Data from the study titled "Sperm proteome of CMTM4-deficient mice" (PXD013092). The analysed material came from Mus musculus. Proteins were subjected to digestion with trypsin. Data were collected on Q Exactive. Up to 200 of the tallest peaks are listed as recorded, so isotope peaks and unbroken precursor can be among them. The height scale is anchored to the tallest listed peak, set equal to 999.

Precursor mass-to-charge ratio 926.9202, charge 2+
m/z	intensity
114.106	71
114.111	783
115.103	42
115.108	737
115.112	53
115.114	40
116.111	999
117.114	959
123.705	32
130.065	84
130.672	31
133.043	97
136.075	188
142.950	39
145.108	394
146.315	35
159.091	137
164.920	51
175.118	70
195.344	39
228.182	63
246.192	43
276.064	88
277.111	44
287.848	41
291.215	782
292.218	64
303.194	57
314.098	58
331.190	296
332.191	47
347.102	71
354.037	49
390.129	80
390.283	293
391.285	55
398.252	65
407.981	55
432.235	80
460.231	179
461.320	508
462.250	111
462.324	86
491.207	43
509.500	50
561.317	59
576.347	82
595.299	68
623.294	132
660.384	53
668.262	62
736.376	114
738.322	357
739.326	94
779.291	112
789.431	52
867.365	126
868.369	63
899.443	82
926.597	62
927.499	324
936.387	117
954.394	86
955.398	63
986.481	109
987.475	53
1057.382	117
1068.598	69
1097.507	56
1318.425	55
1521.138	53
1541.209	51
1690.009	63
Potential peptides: {"(itraq4)-WEYDESYC(cam)DAVK(itraq4)": "very high"}
PTMs: an iTRAQ 4-plex tag on the N-terminus, carbamidomethylation on C8 and an iTRAQ 4-plex tag on K12
Chemical formula: C77[13C]6H117N17[15N]2O27S
Calculated monoisotopic mass: 1851.8229 Da
Bond coverage: 11 of 11
Species: Mus musculus
Observed mass: 1851.826 Da
Annotation: 114.106 reporter; 114.111 reporter; 115.103 reporter; 115.108 reporter; 115.112 reporter; 115.114 reporter; 116.111 reporter; 117.114 reporter; 133.043 imm. C(cam); 136.075 imm. Y; 145.108 tag ion; 159.091 imm. W; 276.064 C(cam)D internal; 291.215 y1+; 292.218 y1+ isotope; 303.194 a1+; 331.190 b1+; 332.191 b1+ isotope; 347.102 C(cam)DA internal; 390.283 y2+; 391.285 y2+ isotope; 432.235 a2+; 460.231 b2+; 461.320 y3+; 462.324 y3+ isotope; 576.347 y4+; 595.299 a3+; 623.294 b3+; 736.376 y5+; 738.322 b4+; 739.326 b4+ isotope; 867.365 b5+; 868.369 b5+ isotope; 899.443 y6+; 936.387 b6-H2O+; 954.394 b6+; 955.398 b6+ isotope; 986.481 y7+; 1097.507 y8-H2O+